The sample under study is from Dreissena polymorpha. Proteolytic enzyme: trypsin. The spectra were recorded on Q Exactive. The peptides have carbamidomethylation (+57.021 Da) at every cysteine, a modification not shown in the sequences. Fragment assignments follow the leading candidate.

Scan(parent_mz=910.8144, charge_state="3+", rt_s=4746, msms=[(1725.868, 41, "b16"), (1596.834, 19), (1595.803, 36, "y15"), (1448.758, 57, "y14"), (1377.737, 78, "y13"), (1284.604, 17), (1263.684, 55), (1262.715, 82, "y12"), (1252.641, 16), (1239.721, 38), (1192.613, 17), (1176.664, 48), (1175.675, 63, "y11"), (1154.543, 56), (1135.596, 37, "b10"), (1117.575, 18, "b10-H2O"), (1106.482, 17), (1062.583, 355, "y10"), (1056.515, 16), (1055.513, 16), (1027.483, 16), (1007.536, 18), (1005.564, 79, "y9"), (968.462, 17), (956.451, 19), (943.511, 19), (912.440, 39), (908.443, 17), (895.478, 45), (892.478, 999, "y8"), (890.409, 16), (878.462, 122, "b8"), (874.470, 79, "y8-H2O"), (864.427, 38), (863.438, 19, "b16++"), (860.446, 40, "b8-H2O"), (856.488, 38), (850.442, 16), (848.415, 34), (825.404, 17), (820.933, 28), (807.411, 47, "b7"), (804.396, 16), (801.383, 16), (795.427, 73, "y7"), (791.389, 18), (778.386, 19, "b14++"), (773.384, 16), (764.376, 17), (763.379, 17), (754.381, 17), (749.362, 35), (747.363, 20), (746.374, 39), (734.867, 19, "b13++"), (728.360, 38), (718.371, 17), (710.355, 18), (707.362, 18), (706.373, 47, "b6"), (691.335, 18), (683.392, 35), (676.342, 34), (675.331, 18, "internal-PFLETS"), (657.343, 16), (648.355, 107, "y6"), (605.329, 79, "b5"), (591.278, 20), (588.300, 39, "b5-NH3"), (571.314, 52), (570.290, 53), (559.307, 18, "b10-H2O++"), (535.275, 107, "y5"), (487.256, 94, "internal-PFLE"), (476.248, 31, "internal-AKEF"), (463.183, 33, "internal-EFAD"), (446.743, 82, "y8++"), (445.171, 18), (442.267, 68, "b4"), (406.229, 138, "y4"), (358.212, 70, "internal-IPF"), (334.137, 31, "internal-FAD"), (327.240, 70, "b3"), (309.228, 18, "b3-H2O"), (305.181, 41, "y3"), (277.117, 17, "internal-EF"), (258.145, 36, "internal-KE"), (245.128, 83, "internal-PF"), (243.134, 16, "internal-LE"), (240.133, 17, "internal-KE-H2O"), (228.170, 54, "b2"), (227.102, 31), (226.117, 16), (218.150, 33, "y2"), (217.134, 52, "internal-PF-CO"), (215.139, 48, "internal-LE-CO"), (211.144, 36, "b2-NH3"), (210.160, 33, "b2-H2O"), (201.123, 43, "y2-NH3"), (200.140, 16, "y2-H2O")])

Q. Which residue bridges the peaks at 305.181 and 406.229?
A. Gap of 101.048 observed, consistent with residue mass 101.048 for threonine (T).

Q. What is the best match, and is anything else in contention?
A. KVVDYTTAKEFADSIGIPFLETSAK [confident]

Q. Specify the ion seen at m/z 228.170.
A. The ion observed at m/z 228.170 is b2. It represents the first 2 residues (KV), charge 1+.

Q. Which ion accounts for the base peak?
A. For m/z 892.478, the assignment is y8: the last 8 residues (PFLETSAK), charge 1+.

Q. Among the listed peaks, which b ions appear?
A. b2, b3, b4, b5, b6, b7, b8, b10, b13, b14 and b16.

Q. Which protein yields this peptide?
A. Uncharacterized protein (DPMN_097179, A0A9D4LA33), residues 124 to 148.